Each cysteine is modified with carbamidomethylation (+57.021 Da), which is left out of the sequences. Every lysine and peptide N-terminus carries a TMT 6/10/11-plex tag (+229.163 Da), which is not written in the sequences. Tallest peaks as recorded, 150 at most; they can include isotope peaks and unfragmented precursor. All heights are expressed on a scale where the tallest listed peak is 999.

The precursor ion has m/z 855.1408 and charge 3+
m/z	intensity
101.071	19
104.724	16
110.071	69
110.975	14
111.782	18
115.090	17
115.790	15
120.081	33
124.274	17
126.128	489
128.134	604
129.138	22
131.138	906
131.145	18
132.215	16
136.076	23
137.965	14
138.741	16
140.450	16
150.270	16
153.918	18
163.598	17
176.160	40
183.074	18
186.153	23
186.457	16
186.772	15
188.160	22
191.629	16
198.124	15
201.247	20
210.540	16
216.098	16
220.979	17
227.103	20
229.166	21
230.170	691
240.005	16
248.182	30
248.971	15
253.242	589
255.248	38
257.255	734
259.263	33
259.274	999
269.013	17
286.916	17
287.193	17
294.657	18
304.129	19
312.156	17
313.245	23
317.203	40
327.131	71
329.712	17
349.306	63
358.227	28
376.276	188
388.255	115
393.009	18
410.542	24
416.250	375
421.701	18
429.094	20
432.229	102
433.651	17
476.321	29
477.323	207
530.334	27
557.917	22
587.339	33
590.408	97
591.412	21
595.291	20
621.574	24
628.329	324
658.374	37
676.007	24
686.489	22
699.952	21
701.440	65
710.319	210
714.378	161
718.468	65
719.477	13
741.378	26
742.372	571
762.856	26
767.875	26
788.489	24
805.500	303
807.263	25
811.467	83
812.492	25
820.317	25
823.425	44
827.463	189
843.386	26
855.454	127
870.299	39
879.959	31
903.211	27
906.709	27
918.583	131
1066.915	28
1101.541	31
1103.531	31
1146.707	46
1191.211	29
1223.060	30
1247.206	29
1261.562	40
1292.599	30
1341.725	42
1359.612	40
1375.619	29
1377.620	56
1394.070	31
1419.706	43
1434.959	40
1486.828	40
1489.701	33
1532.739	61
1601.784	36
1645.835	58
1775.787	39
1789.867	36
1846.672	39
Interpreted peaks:
376.28  y1
477.32  y2
590.41  y3
718.47  y4
805.50  y5
918.58  y6
317.20  b1
432.23  b2
595.29  b3
710.32  b4
1532.74  b9
1645.84  b10
823.43  b10^2
879.96  b11^2
287.19  y3-17^2
701.44  y4-17
101.07  Q immonium
136.08  Y immonium
230.17  whole tag
126.13  tag reporter
128.13  tag reporter
129.14  tag reporter
131.14  tag reporter
131.15  tag reporter
591.41  y3 M+1
719.48  y4 M+1
Putative peptide: SDYDKGYMNLLSQLTK
Estimated probability: 99%
Chemical formula: C106[13C]12H190N23[15N]3O34S
Calculated mass: 2562.3972 Da
Mass error: +1.3 ppm
Bonds covered: 11 of 15
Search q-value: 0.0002
From protein: Glucosamine 6-phosphate N-acetyltransferase (MGAL_10B022082, A0A8B6DQR7)
Position in protein: 56-71
Protein's organism: Mytilus galloprovincialis
Neutral mass: 2562.401 Da
Order taken from the database: K5-N9

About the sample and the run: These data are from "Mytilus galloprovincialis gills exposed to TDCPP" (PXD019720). This sample is of Mytilus galloprovincialis origin. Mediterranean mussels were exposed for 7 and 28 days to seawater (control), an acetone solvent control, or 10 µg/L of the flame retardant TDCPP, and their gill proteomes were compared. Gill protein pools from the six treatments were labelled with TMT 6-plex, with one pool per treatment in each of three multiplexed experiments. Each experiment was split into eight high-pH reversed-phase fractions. Experimental condition: run type: fraction series; material: gills; mixed conditions: control, solvent control (acetone) and TDCPP 10 µg/L at 7 and 28 days; extract: high pH reversed-phase peptide fraction; fraction: fraction 7. Proteolysis was carried out with trypsin. MS used: LTQ Orbitrap Elite.